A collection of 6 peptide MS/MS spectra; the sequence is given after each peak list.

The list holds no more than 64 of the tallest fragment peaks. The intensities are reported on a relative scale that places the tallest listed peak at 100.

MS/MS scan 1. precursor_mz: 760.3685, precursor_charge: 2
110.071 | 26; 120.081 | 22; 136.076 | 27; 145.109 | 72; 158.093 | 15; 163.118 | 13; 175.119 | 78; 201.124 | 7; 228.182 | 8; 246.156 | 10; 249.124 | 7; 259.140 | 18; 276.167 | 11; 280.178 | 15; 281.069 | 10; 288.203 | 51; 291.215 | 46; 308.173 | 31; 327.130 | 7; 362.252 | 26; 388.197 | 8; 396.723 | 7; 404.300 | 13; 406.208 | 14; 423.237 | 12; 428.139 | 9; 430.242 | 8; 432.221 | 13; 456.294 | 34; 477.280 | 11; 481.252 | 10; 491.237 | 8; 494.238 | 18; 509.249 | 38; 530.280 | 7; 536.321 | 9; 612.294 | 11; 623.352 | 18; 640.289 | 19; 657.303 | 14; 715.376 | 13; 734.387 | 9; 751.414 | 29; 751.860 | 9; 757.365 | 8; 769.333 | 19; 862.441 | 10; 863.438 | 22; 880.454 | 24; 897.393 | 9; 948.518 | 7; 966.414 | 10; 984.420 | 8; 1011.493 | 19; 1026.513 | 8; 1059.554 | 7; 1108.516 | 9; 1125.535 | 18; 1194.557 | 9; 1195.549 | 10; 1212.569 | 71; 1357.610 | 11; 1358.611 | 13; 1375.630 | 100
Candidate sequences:
1) [+144.1021]-YSNMEQSLFTR: 99%
Matched peaks:
120.081,imm F
136.076,imm Y
145.109,whole tag
158.093,y(1)-NH3
175.119,y(1)
201.124,int(SL)
249.124,int(FT)
259.140,y(2)-NH3
276.167,y(2)
280.178,a(1)
308.173,b(1)
406.208,y(3)-NH3
423.237,y(3)
432.221,y(7)-NH3²⁺
481.252,a(3)
491.237,b(3)-H2O
509.249,b(3)
536.321,y(4)
612.294,a(4)
623.352,y(5)
640.289,b(4)
734.387,y(6)-NH3
751.414,y(6)
751.860,precursor-NH3²⁺
769.333,b(5)
862.441,y(7)-H2O
880.454,y(7)
897.393,b(6)
966.414,b(7)-H2O
984.420,b(7)
1011.493,y(8)
1108.516,y(9)-NH3
1125.535,y(9)
1194.557,y(10)-H2O
1195.549,y(10)-NH3
1212.569,y(10)

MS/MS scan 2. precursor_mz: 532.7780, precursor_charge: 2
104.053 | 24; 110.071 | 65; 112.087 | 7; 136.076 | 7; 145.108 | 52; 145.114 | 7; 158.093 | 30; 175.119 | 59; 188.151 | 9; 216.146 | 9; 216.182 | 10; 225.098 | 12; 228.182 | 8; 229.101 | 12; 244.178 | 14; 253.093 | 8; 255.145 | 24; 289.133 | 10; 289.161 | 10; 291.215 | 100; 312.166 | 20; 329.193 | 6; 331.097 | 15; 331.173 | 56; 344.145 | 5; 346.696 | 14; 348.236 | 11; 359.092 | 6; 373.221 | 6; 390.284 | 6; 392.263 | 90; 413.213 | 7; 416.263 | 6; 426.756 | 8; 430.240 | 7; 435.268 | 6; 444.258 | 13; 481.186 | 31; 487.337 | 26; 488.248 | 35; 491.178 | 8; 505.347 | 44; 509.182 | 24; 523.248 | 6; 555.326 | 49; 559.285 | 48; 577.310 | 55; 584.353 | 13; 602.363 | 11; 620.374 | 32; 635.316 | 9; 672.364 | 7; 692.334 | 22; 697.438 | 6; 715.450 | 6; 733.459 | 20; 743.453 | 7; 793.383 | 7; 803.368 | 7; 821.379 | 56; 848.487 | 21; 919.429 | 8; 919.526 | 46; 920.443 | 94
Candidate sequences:
1) [+144.1021]-VEDFTGPR: 99%
Matched peaks:
112.087,imm R-NH3
145.108,whole tag
158.093,y(1)-NH3
175.119,y(1)
216.182,a(1)
244.178,b(1)
255.145,y(2)-NH3
289.161,y(5)²⁺
312.166,y(3)-NH3
329.193,y(3)
373.221,b(2)
413.213,y(4)-NH3
430.240,y(4)
488.248,b(3)
577.310,y(5)
635.316,b(4)
692.334,y(6)
793.383,b(6)
803.368,y(7)-H2O
821.379,y(7)

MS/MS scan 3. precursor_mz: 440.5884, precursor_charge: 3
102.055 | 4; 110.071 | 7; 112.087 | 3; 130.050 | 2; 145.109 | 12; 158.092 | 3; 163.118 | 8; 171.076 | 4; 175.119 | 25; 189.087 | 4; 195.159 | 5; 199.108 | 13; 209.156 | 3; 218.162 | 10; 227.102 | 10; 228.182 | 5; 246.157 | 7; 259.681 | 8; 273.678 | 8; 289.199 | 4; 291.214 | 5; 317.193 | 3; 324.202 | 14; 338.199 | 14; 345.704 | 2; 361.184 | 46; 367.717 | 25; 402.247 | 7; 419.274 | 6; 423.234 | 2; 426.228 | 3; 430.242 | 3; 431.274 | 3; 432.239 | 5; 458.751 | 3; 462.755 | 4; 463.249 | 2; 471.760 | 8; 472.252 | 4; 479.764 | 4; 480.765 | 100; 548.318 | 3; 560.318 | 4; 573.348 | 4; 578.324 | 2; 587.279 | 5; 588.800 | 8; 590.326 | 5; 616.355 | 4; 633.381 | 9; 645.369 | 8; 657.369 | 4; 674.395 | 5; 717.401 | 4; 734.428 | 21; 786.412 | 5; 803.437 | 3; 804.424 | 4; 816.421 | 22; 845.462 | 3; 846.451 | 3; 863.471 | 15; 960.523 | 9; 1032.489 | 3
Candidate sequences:
1) [+144.1021]-K[+144.1021]EEPEK[+144.1021]Q: 90%
Matched peaks:
102.055,imm E
130.050,y(1)-NH3
145.109,whole tag
209.156,b(1)²⁺
273.678,b(2)²⁺
338.199,b(3)²⁺
402.247,y(2)-NH3
419.274,y(2)
548.318,y(3)
645.369,y(4)

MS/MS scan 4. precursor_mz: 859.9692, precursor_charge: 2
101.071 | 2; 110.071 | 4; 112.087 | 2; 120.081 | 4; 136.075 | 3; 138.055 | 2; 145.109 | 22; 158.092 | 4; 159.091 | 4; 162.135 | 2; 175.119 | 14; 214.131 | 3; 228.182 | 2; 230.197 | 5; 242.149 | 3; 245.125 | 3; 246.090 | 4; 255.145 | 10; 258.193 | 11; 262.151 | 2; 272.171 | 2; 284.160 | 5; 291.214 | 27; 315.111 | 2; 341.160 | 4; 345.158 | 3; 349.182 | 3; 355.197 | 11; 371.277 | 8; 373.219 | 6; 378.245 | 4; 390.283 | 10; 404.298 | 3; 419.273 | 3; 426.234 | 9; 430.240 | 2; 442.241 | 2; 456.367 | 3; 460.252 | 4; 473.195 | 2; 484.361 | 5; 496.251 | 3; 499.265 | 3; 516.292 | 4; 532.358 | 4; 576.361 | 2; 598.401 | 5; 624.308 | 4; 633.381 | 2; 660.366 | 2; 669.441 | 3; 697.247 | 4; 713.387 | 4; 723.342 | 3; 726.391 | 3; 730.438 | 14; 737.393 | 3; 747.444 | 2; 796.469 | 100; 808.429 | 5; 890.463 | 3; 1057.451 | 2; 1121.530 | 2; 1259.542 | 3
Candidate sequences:
1) [+144.1021]-ILLNAC[+57.0215]C[+57.0215]PGWVK[+144.1021]: 99%
Matched peaks:
145.109,whole tag
159.091,imm W
230.197,a(1)
258.193,b(1)
291.214,y(1)
315.111,int(C[+57.0215]PG)
341.160,int(PGW)
371.277,b(2)
390.283,y(2)
456.367,a(3)
484.361,b(3)
576.361,y(3)
598.401,b(4)
633.381,y(4)
669.441,b(5)
730.438,y(5)
890.463,y(6)
1121.530,y(8)

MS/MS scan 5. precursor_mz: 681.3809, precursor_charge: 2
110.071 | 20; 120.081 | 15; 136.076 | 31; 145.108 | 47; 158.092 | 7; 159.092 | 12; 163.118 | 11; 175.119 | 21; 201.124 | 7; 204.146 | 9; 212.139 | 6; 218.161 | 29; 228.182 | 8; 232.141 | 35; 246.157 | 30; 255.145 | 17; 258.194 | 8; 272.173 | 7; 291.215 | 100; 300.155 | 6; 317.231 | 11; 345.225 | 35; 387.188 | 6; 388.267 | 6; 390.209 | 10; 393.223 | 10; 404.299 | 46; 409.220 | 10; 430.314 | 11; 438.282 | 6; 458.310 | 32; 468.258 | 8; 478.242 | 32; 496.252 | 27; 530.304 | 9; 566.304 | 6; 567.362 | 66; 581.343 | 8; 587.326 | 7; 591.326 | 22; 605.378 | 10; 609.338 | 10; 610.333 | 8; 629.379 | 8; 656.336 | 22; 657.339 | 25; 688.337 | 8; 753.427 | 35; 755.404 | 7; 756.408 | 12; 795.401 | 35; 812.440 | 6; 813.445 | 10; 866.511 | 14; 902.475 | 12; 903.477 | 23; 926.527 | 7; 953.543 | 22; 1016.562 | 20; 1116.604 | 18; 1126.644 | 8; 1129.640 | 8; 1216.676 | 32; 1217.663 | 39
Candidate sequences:
1) [+144.1021]-TYSLADYLK[+144.1021]: 99%
Matched peaks:
136.076,imm Y
145.108,whole tag
201.124,int(SL)
218.161,a(1)
246.157,b(1)
291.215,y(1)
300.155,int(LAD)
387.188,int(SLAD)
404.299,y(2)
409.220,b(2)
468.258,a(3)
478.242,b(3)-H2O
496.252,b(3)
567.362,y(3)
581.343,a(4)
591.326,b(4)-H2O
609.338,b(4)
753.427,y(5)
795.401,b(6)
866.511,y(6)
953.543,y(7)
1116.604,y(8)

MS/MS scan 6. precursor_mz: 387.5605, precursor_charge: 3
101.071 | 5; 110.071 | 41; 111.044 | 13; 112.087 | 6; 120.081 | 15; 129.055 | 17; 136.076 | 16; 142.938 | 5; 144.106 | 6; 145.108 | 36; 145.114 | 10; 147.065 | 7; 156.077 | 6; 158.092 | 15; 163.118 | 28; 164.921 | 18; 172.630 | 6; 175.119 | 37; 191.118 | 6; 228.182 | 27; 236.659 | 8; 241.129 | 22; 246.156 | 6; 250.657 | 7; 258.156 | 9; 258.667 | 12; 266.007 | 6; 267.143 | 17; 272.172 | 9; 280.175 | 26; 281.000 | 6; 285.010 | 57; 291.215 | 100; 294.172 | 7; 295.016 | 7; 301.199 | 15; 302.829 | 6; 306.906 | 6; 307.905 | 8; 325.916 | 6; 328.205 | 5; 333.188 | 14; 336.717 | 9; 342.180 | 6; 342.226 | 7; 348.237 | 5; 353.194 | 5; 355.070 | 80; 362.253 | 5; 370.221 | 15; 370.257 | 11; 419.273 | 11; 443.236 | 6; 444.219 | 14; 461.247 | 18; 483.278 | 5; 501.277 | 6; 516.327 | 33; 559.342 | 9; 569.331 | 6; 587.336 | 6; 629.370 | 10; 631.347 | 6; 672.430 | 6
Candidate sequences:
1) [+144.1021]-RAQSLQSAR: 90%
Matched peaks:
101.071,imm Q
112.087,imm R-NH3
145.108,whole tag
158.092,y(1)-NH3
175.119,y(1)
246.156,y(2)
250.657,b(3)²⁺
294.172,b(4)²⁺
333.188,y(3)
443.236,y(4)-H2O
444.219,y(4)-NH3
461.247,y(4)
483.278,b(3)-NH3
559.342,a(4)
569.331,b(4)-H2O
587.336,b(4)

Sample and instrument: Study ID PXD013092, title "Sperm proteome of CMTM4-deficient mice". Sample source (organism): Mus musculus. The sample: material: sperm; itraq mix: Cmtm4 knockout and wild type. Protein cleavage by trypsin. Measured on Q Exactive.